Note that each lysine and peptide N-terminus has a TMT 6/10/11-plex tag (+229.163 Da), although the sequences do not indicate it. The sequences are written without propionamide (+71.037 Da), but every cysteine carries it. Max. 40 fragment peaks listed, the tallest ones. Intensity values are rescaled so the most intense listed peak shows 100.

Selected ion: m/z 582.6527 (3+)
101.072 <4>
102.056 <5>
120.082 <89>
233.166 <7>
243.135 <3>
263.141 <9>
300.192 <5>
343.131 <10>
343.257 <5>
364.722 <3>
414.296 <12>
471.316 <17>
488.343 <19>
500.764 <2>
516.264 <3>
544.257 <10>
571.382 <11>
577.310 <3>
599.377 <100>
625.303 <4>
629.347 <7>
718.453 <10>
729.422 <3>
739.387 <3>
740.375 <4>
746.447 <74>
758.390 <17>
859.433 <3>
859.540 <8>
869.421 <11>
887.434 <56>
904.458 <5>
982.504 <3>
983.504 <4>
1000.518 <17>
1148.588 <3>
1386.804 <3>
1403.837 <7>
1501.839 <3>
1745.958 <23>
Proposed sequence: LAGQFLEELRN[Ammonia-loss]PF (confidence 0.90)
Modified residues: ammonia loss on N11
Elemental formula: C79[13C]4H125N18[15N]O22
Monoisotopic mass: 1744.9351 Da
Error: +0.7 ppm
Intensity explained: 87%
Taxon: Mus musculus
Measured neutral mass: 1744.936 Da
Residues the ladder does not order: P12-F13
Fragment matches:
- b4, 599.38
- immonium F, 120.08
- b5, 746.45
- y7, 887.43
- p, 1745.96
- b3, 471.32
- y8, 1000.52
- y6, 758.39
- b2, 414.30
- y7-H2O, 869.42
- a4, 571.38
- a5, 718.45
- y3-NH3, 343.13
- y2, 263.14
- b6, 859.54
- y5, 629.35
- immonium E, 102.06
- b1, 343.26
- immonium Q, 101.07
- y6-H2O, 740.38
- b5-NH3, 729.42
- internal LE, 243.14
- y4, 516.26
- b10, 1386.80
- y8-H2O, 982.50
- y8(2+), 500.76

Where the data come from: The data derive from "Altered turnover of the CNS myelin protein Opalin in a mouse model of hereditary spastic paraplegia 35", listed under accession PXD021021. Sample origin: Mus musculus. The study asks how loss of fatty acid 2-hydroxylase (FA2H), the cause of spastic paraplegia 35, changes the protein make-up of central nervous system myelin. Brain myelin from wild-type and FA2H knockout mice aged 6, 13 and 17 months was compared by TMT-labelled quantitative proteomics. Conditions of this sample: material: brain myelin; mixed conditions: wild type and FA2H knockout at 6, 13 and 17 months. Enzymatic digestion was performed using trypsin. The instrument in this experiment was LTQ Orbitrap Velos. Charge deconvolution was applied to those fragments whose charge was readable.